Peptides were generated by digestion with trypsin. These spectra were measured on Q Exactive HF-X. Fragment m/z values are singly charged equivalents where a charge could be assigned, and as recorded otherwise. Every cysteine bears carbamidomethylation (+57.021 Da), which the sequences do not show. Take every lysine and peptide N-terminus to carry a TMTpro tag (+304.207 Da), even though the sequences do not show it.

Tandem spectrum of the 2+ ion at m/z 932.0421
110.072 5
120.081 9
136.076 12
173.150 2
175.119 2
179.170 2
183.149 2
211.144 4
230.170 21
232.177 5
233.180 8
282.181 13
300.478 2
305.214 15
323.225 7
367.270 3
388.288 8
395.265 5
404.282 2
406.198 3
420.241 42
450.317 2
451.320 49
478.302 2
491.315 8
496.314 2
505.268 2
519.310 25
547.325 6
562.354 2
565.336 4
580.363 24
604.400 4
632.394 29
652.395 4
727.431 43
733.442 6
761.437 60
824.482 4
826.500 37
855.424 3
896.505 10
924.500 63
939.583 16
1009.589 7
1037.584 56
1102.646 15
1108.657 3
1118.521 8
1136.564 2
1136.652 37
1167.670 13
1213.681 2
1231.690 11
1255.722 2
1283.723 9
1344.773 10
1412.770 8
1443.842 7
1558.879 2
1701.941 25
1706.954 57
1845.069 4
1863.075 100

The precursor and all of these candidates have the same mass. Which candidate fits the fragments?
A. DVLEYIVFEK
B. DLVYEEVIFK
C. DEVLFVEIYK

Choice A (DVLEYIVFEK). The counts of b and y ions that match are 18 for A, 8 for B and 7 for C.

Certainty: 99%
Assignments: y1 = 451.320, y2 = 580.363, y3 = 727.431, y4 = 826.500, y5 = 939.583, y6 = 1102.646, y7 = 1231.690, y8 = 1344.773, y9 = 1443.842, b1 = 420.241, b2 = 519.310, b3 = 632.394, b4 = 761.437, b5 = 924.500, b6 = 1037.584, b7 = 1136.652, b8 = 1283.723, b9 = 1412.770, y2-H2O = 562.354, y7-H2O = 1213.681, a2 = 491.315, a3 = 604.400, a4 = 733.442, a5 = 896.505, a6 = 1009.589, a7 = 1108.657, a8 = 1255.722, precursor = 1863.075, int. LEY = 406.198, int. VLEY = 505.268, Imm-F = 120.081, Imm-Y = 136.076, cleaved tag = 305.214